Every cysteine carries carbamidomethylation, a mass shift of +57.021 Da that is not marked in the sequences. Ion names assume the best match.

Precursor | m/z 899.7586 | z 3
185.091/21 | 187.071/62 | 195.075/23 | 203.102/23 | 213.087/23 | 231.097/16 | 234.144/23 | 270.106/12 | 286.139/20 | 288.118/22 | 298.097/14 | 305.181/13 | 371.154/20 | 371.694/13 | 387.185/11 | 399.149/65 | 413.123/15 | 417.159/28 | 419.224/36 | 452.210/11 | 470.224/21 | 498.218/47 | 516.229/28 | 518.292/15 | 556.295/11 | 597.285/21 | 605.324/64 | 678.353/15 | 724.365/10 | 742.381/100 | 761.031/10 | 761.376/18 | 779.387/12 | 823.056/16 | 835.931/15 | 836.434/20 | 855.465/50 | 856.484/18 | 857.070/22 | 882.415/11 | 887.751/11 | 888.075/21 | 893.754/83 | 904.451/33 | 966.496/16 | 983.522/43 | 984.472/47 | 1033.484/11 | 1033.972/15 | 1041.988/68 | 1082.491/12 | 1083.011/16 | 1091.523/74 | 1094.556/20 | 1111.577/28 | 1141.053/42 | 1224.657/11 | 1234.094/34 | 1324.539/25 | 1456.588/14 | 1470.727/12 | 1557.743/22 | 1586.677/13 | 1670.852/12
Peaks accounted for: 742.381 -> y7+, 893.754 -> p-H2O+++, 1091.523 -> y19++, 1041.988 -> y18++, 399.149 -> b4-H2O+, 605.324 -> y6+, 187.071 -> internal GE, 855.465 -> y8+, 984.472 -> y17++, 498.218 -> b5-H2O+, 983.522 -> y9+, 1141.053 -> y20++, 419.224 -> y4+, 1234.094 -> y22++, 904.451 -> y16++, 516.229 -> b5+, 1111.577 -> y10+, 417.159 -> b4+, 1324.539 -> b12-H2O+, 203.102 -> a2+, 234.144 -> y2+, 213.087 -> b2-H2O+, 288.118 -> b3+, 597.285 -> b6-H2O+, 1094.556 -> y10-NH3+, 836.434 -> y15++ isotope, 286.139 -> internal GEV, 231.097 -> b2+, 823.056 -> y22+++, 966.496 -> y9-NH3+, 1083.011 -> y19-NH3++, 835.931 -> y15++, 678.353 -> y12++, 413.123 -> internal DCH, 518.292 -> y5+, 298.097 -> internal CH, 305.181 -> y3+, 1586.677 -> b14+, 371.694 -> y7++, 779.387 -> y14++, 270.106 -> b3-H2O+, 1670.852 -> y15+, 1470.727 -> y13+, 1224.657 -> y11+, 1033.484 -> y18-NH3++, 387.185 -> internal TGEV, 556.295 -> y10++, 724.365 -> y7-H2O+
Proposed peptide: ETGEVVDCHLSDMLQQLHSVNASK
Est. probability: 0.99
Monoisotopic mass: 2696.2534 Da
Mass error: +0.2 ppm
Cleavages seen: 21 of 23
Source protein: Serine/threonine-protein kinase PLK1 (PLK1, P53350)
Position in protein: 365-388
Observed mass: 2696.254 Da

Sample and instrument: This sample is of Homo sapiens origin. Protease for the digest: trypsin. Tandem mass spectra were obtained by HCD.